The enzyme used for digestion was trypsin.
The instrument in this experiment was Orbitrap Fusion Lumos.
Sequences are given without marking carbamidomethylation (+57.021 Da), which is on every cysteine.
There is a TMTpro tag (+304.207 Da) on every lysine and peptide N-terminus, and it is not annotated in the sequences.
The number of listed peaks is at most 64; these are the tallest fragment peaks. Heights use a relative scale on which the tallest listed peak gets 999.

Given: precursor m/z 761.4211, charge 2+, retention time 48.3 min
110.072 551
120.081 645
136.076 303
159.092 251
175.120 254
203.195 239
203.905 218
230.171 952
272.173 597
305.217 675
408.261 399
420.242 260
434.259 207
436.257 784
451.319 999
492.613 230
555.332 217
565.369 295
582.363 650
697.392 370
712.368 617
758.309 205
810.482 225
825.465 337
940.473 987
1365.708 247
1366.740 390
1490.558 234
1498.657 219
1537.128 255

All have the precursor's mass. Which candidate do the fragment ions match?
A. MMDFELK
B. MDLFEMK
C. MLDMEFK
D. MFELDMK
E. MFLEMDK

MFELDMK, listed as D.

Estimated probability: 99%
Annotation:
451.319 → y1
582.363 → y2
697.392 → y3
810.482 → y4
436.257 → b1
712.368 → b3
825.465 → b4
940.473 → b5
408.261 → a1
555.332 → a2
120.081 → imm(F)
305.217 → whole tag